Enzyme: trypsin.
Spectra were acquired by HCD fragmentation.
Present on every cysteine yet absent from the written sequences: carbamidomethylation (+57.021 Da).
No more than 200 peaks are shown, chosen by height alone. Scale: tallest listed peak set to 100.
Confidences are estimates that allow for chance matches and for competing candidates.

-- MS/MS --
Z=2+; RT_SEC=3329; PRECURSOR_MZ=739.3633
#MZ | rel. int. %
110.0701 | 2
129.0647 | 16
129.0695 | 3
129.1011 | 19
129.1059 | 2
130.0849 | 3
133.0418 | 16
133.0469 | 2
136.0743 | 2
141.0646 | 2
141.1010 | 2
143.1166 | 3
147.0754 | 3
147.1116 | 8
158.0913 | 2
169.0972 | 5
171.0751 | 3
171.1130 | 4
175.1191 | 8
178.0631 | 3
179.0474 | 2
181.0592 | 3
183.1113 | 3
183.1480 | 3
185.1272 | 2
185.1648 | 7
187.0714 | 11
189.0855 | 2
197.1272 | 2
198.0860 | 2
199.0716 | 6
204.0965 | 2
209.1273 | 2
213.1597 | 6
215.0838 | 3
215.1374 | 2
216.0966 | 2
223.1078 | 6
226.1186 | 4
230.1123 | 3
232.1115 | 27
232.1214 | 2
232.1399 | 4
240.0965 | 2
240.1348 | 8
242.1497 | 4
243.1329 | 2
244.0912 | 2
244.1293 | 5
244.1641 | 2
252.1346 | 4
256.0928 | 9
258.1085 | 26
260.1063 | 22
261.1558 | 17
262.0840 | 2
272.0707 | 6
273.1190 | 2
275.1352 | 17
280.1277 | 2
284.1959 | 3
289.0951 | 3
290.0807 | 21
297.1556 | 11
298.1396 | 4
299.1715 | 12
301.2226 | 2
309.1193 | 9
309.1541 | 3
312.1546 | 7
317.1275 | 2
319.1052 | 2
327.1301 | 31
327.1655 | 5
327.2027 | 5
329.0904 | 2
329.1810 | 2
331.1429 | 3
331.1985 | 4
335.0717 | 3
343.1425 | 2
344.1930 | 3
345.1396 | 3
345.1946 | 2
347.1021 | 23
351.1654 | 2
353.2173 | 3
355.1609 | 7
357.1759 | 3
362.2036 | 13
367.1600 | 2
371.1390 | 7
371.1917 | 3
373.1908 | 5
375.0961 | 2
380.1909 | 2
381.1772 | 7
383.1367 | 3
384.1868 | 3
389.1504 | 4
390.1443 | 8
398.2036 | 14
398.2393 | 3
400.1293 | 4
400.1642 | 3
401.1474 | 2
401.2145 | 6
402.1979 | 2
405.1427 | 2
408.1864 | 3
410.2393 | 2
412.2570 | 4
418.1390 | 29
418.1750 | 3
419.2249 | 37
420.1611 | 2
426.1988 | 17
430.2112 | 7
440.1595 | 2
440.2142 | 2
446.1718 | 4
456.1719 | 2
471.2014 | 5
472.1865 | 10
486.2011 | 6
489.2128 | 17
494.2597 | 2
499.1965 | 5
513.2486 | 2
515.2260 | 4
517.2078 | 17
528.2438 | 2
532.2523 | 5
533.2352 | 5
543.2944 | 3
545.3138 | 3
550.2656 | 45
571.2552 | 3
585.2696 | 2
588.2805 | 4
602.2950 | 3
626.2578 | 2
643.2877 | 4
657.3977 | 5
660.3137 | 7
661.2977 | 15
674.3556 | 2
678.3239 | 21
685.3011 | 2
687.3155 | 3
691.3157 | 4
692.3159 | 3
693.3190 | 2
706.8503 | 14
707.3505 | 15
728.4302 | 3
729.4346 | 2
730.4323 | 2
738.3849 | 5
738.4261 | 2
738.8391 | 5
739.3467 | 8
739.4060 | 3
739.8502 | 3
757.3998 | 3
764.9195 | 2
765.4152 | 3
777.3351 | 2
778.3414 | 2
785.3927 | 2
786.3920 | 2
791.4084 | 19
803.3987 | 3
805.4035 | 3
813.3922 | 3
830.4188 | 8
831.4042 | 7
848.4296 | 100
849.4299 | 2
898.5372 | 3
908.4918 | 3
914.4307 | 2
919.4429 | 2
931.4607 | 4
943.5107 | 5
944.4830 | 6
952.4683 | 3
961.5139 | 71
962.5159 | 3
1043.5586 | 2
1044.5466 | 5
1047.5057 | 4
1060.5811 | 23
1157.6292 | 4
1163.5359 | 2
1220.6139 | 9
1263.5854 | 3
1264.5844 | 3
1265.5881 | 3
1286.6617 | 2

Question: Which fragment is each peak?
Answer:
- b2, 129.0647
- y1-H2O, 129.1011
- y1-NH3, 130.0849
- Imm-C(cam), 133.0418
- IG-CO internal, 143.1166
- y1, 147.1116
- IG internal, 171.1130
- VI-CO internal, 185.1648
- GQ(deam) internal, 187.0714
- TN-H2O internal, 198.0860
- VI internal, 213.1597
- TN internal, 216.0966
- a3, 230.1123
- CV-CO internal, 232.1115
- b3-H2O, 240.0965
- LQ internal, 242.1497
- y2-NH3, 244.1293
- b3, 258.1085
- CV internal, 260.1063
- y2, 261.1558
- Q(deam)C-CO internal, 262.0840
- GTN internal, 273.1190
- IGL internal, 284.1959
- Q(deam)C internal, 290.0807
- GLQ internal, 299.1715
- QMG internal, 317.1275
- y3-H2O, 344.1930
- GQ(deam)C internal, 347.1021
- y3, 362.2036
- CVI internal, 373.1908
- Q(deam)CV internal, 389.1504
- a4, 390.1443
- b4-H2O, 400.1293
- y4-H2O, 401.2145
- y4-NH3, 402.1979
- IGLQ internal, 412.2570
- b4, 418.1390
- QMGT internal, 418.1750
- y4, 419.2249
- CVIG internal, 430.2112
- GQ(deam)CV internal, 446.1718
- a5, 489.2128
- b5-H2O, 499.1965
- b5, 517.2078
- y5-H2O, 532.2523
- y5-NH3, 533.2352
- y5, 550.2656
- y11-NH3^2, 602.2950
- y6-H2O, 660.3137
- y6-NH3, 661.2977
- y6, 678.3239
- b7, 687.3155
- y7, 791.4084
- y8-H2O, 830.4188
- y8-NH3, 831.4042
- y8, 848.4296
- y8 13C, 849.4299
- y9-H2O, 943.5107
- y9-NH3, 944.4830
- y9, 961.5139
- y9 13C, 962.5159
- y10-NH3, 1043.5586
- y10, 1060.5811
- y11, 1220.6139

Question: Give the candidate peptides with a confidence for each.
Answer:
#1 AGQ(deam)CVIGLQMGTNK, near certain

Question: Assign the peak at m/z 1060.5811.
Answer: Peak m/z 1060.5811 -> y10: the last 10 residues (VIGLQMGTNK), charge 1+.

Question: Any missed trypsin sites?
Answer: Zero missed sites.

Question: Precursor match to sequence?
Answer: The m/z calculates to 739.3605, so the error is +3.8 ppm.

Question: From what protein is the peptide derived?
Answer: Calponin-2 (CNN2, Q99439), residues 161 to 174.